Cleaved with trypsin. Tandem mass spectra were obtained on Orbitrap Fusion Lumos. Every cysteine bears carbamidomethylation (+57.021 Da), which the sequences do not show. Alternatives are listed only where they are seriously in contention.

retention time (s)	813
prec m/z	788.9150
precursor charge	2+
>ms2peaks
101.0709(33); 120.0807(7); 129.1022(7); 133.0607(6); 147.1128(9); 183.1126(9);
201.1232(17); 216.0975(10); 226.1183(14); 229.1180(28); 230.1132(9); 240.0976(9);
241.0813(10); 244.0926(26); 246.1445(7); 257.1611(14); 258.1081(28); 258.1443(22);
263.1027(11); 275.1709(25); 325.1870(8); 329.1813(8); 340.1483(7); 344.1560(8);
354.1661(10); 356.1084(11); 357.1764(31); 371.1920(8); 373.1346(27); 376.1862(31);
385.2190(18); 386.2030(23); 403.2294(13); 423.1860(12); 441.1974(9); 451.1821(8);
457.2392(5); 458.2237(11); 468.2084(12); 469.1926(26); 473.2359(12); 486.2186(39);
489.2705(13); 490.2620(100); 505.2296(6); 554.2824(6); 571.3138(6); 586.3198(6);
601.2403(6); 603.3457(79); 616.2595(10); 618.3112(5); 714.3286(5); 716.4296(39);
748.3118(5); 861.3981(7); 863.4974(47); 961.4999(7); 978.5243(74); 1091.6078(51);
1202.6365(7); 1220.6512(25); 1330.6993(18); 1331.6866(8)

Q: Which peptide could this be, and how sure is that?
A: LDQELDFILSQQK
Estimated confidence: near certain

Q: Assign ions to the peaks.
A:
y1 147.1128
y2 275.1709
y3 403.2294
y4 490.2620
y5 603.3457
y6 716.4296
y7 863.4974
y8 978.5243
y9 1091.6078
y10 1220.6512
b2 229.1180
b3 357.1764
b4 486.2186
b6 714.3286
b7 861.3981
y1-H2O 129.1022
y2-H2O 257.1611
y2-NH3 258.1443
y3-H2O 385.2190
y3-NH3 386.2030
y4-NH3 473.2359
y5-NH3 586.3198
y8-NH3 961.4999
y10-H2O 1202.6365
y11-H2O 1330.6993
y11-NH3 1331.6866
b3-NH3 340.1483
b4-H2O 468.2084
b4-NH3 469.1926
a2 201.1232
a3 329.1813
a4 458.2237
internal SQ 216.0975
internal QE-CO 230.1132
internal QE-H2O 240.0976
internal DQ 244.0926
internal QE 258.1081
internal DF 263.1027
internal SQQ 344.1560
internal QEL 371.1920
internal DQE 373.1346
internal LDF 376.1862
internal LSQQ 457.2392
internal LDFI 489.2705
internal ELDF 505.2296
imm. Q 101.0709
imm. F 120.0807

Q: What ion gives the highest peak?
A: The ion observed at m/z 490.2620 is y4. It represents the last 4 residues (SQQK), charge 1+.

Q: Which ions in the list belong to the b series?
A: b2, b3, b4, b6 and b7.

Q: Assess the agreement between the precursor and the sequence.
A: Theoretical m/z = 788.9145, thus error = +0.6 ppm.

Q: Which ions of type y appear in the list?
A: y1, y2, y3, y4, y5, y6, y7, y8, y9 and y10.